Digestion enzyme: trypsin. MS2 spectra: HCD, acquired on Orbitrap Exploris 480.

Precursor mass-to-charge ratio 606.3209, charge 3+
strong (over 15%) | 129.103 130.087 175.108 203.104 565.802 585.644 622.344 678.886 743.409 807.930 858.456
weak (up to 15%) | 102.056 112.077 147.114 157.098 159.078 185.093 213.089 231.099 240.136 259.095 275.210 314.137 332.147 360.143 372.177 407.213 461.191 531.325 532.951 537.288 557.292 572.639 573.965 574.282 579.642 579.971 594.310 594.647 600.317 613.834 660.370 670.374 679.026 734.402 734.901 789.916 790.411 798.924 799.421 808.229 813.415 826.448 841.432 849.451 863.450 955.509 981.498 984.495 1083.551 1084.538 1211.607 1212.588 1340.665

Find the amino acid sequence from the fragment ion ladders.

Taking the precursor at m/z 606.3209 with its charge of 3+, we get a neutral mass of 1815.941 Da.

y ions read from the C-terminal end; the starting point is water plus a proton (19.018):
y1 147.114: +128.096 = K
y2 275.210: +128.096 = K
y4 531.325: +256.115 = maybe Q + Q
y5 660.370: +129.045 = E
Remainder from the last y ion to MH+: 1156.58 = residues not identified by this step

b series, read from the N-terminus, beginning at a proton (1.007):
b2 203.104: +202.097 = a gap consistent with A + M, or C + V, or T + T
b3 332.147: +129.043 = E
b4 461.191: +129.044 = E

Between the cleavages of b 461.191 and y 660.370, by the precursor mass: 696.39 = residues not identified by this step

The steps fix [gap 202.097]EE[gap 696.39]E[gap 256.115]KK, where a mass stands for residues that they leave open.

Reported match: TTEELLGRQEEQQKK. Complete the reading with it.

202.097: TT, 202.095 by calculation
696.39: LLGRQE, 696.392 by calculation
256.115: QQ, 256.117 by calculation
The peptide's calculated mass is 1815.933 Da.

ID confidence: confident
Assignments: y(13) 2+ 807.930, y(12) 2+ 743.409, a(2) 175.108, y(11) 2+ 678.886, y(9) 2+ 565.802, y(10) 2+ 622.344, b(2) 203.104, y(1)-NH3 130.087, y(14) 2+ 858.456, y(1)-H2O 129.103, y(13)-NH3 2+ 799.421, b(2)-H2O 185.093, y(13)-H2O 2+ 798.924, b(3)-H2O 314.137, y(12)-NH3 2+ 734.901, int TE 231.099, y(1) 147.114, y(2) 275.210, y(14) 3+ 572.639, y(12)-H2O 2+ 734.402, precursor-H2O 3+ 600.317, int EE 259.095, b(4) 461.191, y(5) 660.370, E immonium 102.056, y(14)-H2O 2+ 849.451, y(4) 531.325, y(10)-NH3 2+ 613.834, y(11)-NH3 2+ 670.374, int TEE 360.143, b(3) 332.147, y(9)-NH3 2+ 557.292, y(8) 2+ 537.288, int EEL 372.177, int TE-H2O 213.089